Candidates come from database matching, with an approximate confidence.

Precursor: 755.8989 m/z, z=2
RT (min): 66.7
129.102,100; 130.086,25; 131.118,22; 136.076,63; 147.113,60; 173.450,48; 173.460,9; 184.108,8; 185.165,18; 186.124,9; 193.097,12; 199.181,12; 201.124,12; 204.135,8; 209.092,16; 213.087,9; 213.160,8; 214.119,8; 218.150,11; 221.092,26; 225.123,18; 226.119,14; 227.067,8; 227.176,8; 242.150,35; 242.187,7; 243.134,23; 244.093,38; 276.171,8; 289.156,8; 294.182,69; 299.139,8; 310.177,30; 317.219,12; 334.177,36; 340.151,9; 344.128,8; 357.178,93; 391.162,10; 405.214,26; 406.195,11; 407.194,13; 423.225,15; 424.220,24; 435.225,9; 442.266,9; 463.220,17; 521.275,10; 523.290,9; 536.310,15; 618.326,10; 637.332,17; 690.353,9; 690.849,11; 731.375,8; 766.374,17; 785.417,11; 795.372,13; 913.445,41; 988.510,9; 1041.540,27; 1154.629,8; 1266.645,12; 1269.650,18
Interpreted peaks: 147.113: y1, 310.177: y2, 424.220: y3, 523.290: y4, 637.332: y5, 766.374: y6, 913.445: y7, 1041.540: y8, 521.275: y8(2+), 1154.629: y9, 1269.650: y10, 242.150: b2, 357.178: b3, 988.510: b8, 129.102: y1-H2O, 130.086: y1-NH3, 407.194: y3-NH3, 690.353: y11-H2O(2+), 690.849: y11-NH3(2+), 225.123: b2-NH3, 340.151: b3-NH3, 186.124: NV-CO internal, 214.119: NV internal, 242.187: IK internal, 244.093: QD internal, 276.171: KF internal, 391.162: FEN internal, 405.214: KFE internal, 136.076: imm Y
Rank 1: IQDIKFENVNYK (confidence 99%)
Molecular formula: C69H107N17O21
Calculated monoisotopic mass: 1509.7827 Da
Share of listed intensity explained: 58%
Bond coverage: 10 of 11
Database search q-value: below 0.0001
Source protein: ABC transporter, ATP-binding protein (lmrA, D5RAK7)
Protein positions: 339-350

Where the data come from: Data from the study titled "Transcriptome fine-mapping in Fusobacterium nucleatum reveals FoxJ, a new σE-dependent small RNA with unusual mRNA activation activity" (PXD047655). In terms of species, the sample is from Fusobacterium nucleatum subsp. nucleatum ATCC 23726. The sample: strain: ATCC 23726; material: cells; genome: NZ_CP028109.1. Digestion: trypsin. Acquired on Orbitrap Fusion with HCD.